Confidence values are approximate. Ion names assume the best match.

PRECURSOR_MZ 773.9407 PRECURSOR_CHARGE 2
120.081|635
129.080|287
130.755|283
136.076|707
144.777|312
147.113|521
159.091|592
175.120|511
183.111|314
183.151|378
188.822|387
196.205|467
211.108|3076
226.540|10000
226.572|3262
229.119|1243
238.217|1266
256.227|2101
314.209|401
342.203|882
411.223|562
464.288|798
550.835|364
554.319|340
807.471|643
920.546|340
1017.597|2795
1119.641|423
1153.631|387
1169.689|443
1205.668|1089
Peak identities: 147.113 (y1+ +K), 464.288 (y4+ +FGI), 920.546 (y8+), 1017.597 (y9+ +P), 229.119 (b2+ +[Acetyl]-SV), 342.203 (b3+ +I), 211.108 (b2-H2O+), 411.223 (b4-H2O+), 314.209 (a3+), 554.319 (internal PITEL), 120.081 (imm(F))
Possible sequences:
- [Acetyl]-SVISTPITELFGIK | high
Modified residues: acetylation on the N-terminus
Chemical formula: C72H119N15O22
Mass error: +0.9 ppm
Share of listed intensity explained: 32%
Neutral mass: 1545.867 Da
Order taken from the database: S1-V2, S4-T5, I7-L10, F11-I13

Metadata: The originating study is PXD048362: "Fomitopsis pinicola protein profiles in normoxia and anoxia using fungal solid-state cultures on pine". Source organism: Fomitopsis pinicola. Proteins were proteolysed with trypsin. Instrument of acquisition: Orbitrap Exploris 480.